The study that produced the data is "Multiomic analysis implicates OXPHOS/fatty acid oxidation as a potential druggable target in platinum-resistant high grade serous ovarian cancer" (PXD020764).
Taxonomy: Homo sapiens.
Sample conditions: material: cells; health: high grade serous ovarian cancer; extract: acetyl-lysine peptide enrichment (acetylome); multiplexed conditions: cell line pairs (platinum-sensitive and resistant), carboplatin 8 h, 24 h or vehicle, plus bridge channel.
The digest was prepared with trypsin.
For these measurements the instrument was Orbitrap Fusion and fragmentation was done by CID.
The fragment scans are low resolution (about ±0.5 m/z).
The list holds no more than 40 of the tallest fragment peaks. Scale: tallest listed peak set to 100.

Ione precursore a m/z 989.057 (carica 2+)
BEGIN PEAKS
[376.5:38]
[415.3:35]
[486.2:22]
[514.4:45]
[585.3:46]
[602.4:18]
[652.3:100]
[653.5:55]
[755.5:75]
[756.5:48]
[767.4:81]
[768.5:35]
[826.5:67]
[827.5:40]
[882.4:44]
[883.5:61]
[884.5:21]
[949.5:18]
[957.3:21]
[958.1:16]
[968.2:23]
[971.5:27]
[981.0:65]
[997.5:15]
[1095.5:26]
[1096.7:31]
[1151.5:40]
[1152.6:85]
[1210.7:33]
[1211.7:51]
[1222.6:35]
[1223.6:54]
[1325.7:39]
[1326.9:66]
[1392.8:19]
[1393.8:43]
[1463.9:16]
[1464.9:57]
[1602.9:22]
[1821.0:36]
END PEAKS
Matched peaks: 415.3 = b2, 486.2 = a3, 514.4 = b3, 585.3 = b4, 652.3 = y3, 653.5 = y3 iso1, 755.5 = b5, 767.4 = y4, 768.5 = y4 iso1, 826.5 = b6, 827.5 = b6 iso1, 882.4 = y5, 883.5 = b7, 884.5 = b7 iso1, 981.0 = precursor-17^2, 1095.5 = b9, 1151.5 = y8, 1210.7 = b10, 1222.6 = y9, 1325.7 = b11, 1392.8 = y10, 1463.9 = y11
Top candidate: (+229.16)-ANVAK(+42.01)AGLVDDFEK(+229.16) - 0.99
Modifications: a TMT 6/10/11-plex tag on the N-terminus, acetylation on K5 and a TMT 6/10/11-plex tag on K14 | Calculated mass: 1976.0984 Da | Explained intensity: 60% | Protein match: ATP synthase peripheral stalk subunit d, mitochondrial (ATP5PD, O75947) | Residues: 59-72 | Species: Homo sapiens | Residues whose order the peaks leave open: A1-N2, L8-V9, F12-K14